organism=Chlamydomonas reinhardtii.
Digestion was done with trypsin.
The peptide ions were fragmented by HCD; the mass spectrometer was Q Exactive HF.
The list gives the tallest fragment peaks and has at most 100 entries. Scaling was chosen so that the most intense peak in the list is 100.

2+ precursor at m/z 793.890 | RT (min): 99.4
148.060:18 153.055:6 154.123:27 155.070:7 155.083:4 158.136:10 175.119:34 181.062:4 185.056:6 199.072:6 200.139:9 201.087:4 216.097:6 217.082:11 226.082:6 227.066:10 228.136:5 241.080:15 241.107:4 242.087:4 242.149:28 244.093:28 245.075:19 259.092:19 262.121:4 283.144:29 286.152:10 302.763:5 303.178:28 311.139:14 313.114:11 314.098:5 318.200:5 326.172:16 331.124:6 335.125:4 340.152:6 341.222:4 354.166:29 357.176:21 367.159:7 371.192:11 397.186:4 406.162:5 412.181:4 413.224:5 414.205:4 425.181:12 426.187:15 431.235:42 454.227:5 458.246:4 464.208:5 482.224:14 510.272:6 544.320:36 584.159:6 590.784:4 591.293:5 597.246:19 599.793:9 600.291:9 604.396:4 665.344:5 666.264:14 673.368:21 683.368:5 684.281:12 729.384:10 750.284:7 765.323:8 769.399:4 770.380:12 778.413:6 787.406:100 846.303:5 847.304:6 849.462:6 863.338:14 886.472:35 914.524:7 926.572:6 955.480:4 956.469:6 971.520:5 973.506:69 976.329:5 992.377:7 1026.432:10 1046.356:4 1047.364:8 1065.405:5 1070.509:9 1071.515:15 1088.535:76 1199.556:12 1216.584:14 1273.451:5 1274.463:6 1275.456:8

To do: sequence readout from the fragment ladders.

The precursor appears at m/z 793.890 with charge 2+; its neutral mass is 1585.765 Da.

y ions: C-terminus first, starting mass water plus a proton (19.018):
y1 175.119: +156.101 = R
y2 303.178: +128.059 = Q
y3 431.235: +128.057 = Q
y4 544.320: +113.085 = L/I
y5 673.368: +129.048 = E
y6 787.406: +114.038 = N
y7 886.472: +99.066 = V
y8 973.506: +87.034 = S
y9 1088.535: +115.029 = D
y10 1216.584: +128.049 = Q
Spacing between the final y ion and MH+: 370.19 = a gap that this step does not resolve

That gives [370.19]QDSVNELQQR; these steps do not settle the rest. L = Leu or Ile.

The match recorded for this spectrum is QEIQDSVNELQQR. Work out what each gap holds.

370.19: QEI, 370.185 by calculation
Peptide mass: 1585.770 Da (calculated).

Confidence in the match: high
Peak assignments: 787.41 (y6), 1088.54 (y9), 973.51 (y8), 431.24 (y3), 544.32 (y4), 886.47 (y7), 175.12 (y1), 354.17 (b3-17), 244.09 (int. QD), 242.15 (int. IQ), 303.18 (y2), 357.18 (int. IQD), 673.37 (y5), 597.25 (b5-17), 1071.52 (y9-17), 241.08 (b2-17), 482.22 (b4-17), 1216.58 (y10), 1199.56 (y10-17), 684.28 (b6-17), 770.38 (y6-17), 313.11 (int. QDS-18), 371.19 (b3), 286.15 (y2-17), 1026.43 (b9-17), 600.29 (y10-17^2), 599.79 (y10-18^2), 956.47 (y8-17), 216.10 (int. QD-28), 331.12 (int. QDS), 413.22 (y3-18), 665.34 (y11^2), 414.21 (y3-17), 769.40 (y6-18)